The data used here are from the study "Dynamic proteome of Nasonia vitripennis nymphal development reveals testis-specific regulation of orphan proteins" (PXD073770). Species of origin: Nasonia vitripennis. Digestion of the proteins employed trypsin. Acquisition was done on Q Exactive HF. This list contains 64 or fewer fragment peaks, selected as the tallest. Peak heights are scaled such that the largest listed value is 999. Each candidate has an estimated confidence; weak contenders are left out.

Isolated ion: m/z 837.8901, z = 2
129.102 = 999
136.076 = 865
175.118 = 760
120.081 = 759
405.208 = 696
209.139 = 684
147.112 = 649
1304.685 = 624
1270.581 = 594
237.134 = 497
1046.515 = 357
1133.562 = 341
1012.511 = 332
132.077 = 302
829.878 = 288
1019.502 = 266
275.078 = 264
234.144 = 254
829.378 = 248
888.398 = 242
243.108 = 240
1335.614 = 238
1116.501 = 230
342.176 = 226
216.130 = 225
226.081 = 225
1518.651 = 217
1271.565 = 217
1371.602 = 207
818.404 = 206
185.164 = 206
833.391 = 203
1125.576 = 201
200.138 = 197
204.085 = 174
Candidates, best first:
1) RFPYYDIEADTER (prob. 90%)
Formula: C75H107N19O25
Bonds covered: 5 of 12
Observed mass: 1673.766 Da
Peak identities:
129.102 = 999 (?)
136.076 = 865 (imm Y)
175.118 = 760 (y1)
120.081 = 759 (imm F)
405.208 = 696 (y3)
209.139 = 684 (?)
147.112 = 649 (?)
1304.685 = 624 (?)
1270.581 = 594 (b10)
237.134 = 497 (?)
1046.515 = 357 (?)
1133.562 = 341 (?)
1012.511 = 332 (?)
132.077 = 302 (?)
829.878 = 288 (prec-NH3^2 13C)
1019.502 = 266 (?)
275.078 = 264 (?)
234.144 = 254 (?)
829.378 = 248 (prec-NH3^2)
888.398 = 242 (?)
243.108 = 240 (?)
1335.614 = 238 (?)
1116.501 = 230 (?)
342.176 = 226 (?)
216.130 = 225 (?)
226.081 = 225 (?)
1518.651 = 217 (y12)
1271.565 = 217 (?)
1371.602 = 207 (b11)
818.404 = 206 (?)
185.164 = 206 (?)
833.391 = 203 (y7)
1125.576 = 201 (?)
200.138 = 197 (?)
204.085 = 174 (?)